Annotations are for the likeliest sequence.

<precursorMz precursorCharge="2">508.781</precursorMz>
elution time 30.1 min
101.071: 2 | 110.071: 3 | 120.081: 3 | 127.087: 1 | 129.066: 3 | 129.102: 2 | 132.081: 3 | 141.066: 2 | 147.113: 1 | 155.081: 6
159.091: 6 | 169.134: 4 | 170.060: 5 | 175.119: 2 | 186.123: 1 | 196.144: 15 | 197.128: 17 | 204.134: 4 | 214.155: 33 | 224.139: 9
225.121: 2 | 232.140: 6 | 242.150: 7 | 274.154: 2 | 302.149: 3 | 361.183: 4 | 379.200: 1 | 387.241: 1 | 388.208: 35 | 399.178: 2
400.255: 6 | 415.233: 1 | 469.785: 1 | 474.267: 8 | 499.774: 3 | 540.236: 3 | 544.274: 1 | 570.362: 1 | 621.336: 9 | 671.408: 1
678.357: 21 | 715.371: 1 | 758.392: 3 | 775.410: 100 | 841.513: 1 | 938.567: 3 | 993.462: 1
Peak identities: 175.119 y1 +R | 232.140 y2 +G | 361.183 y3 +E | 474.267 y4 +L | 621.336 y5 +F | 678.357 y6 +G | 775.410 y7 +P | 388.208 y7(2+) | 242.150 b2 +QL | 224.139 b2-H2O | 225.121 b2-NH3 | 379.200 b4-NH3 | 101.071 a1 | 214.155 a2 | 499.774 prec-H2O(2+) | 127.087 PG-CO internal | 155.081 PG internal | 302.149 PGF internal | 415.233 LPGF internal | 544.274 PGFLE internal | 120.081 imm(F)
Interpretation: QLPGFLEGR (prob. 99%)
Backbone bonds with an ion: 7 of 8; Organism: Akkermansia muciniphila; Order not shown by the fragments: Q1-L2
Probably mixed in: WFNHPGLTGLPVGK, charge 3, m/z 508.28; its peaks: 147.113 y1 | 204.134 y2 | 400.255 y4 | 570.362 y6 | 671.408 y7 | 841.513 y9 | 938.567 y10

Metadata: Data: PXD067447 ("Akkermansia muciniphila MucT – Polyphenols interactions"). The sample originates from Akkermansia muciniphila ATCC BAA-835. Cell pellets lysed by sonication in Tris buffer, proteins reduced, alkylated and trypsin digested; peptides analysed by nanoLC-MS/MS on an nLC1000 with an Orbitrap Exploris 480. Sample conditions: strain: MucT (ATCC BAA-835); material: cells; medium: basal medium; treatment: vehicle control; time: 12 h. Protease used: trypsin. Note that the data were acquired on Orbitrap Exploris 480 with HCD fragmentation.